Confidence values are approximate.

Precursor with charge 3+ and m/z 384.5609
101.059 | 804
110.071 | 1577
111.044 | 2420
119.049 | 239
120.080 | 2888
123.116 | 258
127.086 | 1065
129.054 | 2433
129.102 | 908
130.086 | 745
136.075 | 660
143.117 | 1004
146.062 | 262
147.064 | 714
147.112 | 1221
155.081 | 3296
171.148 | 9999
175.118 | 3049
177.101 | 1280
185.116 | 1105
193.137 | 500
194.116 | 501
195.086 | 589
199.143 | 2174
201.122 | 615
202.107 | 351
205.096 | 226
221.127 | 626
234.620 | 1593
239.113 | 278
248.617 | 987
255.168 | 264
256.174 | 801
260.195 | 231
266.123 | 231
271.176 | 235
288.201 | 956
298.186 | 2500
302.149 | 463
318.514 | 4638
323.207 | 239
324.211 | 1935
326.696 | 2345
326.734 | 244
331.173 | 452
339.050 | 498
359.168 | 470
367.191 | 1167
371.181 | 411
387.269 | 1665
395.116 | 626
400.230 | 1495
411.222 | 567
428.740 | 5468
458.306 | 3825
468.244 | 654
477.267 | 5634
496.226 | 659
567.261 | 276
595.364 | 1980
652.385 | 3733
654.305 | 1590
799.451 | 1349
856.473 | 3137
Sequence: VVPGFGHAVLR, 99%
Mods: none; Molecular formula: C54H86N16O12; Theoretical neutral mass: 1150.6611 Da; Share of listed intensity explained: 71%; Bond coverage: 9 of 10; Source protein: Citrate synthase, mitochondrial (cs, Q553V1); Protein positions: 333-343; Measured neutral mass: 1150.661 Da
Ions assigned: 110.071 imm(H), 120.080 imm(F), 127.086 int PG-CO, 155.081 int PG, 171.148 a2, 175.118 y1, 177.101 int GF-CO, 195.086 int GH, 199.143 b2, 205.096 int GF, 266.123 int GHA, 271.176 y2-NH3, 288.201 y2, 298.186 y5^2, 302.149 int PGF, 318.514 y9^3, 326.696 y6^2, 359.168 int PGFG, 387.269 y3, 400.230 y7^2, 428.740 y8^2, 458.306 y4, 477.267 y9^2, 496.226 int PGFGH, 567.261 int PGFGHA, 595.364 y5, 652.385 y6, 799.451 y7, 856.473 y8

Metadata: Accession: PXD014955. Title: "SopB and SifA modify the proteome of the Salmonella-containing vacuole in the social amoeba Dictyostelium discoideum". Species in the dataset: Dictyostelium discoideum and Salmonella enterica subsp. enterica serovar Typhimurium str. 14028S. Sample conditions: fraction: gel slice 4. The proteins underwent trypsin digestion. MS2 spectra: HCD, acquired on Q Exactive.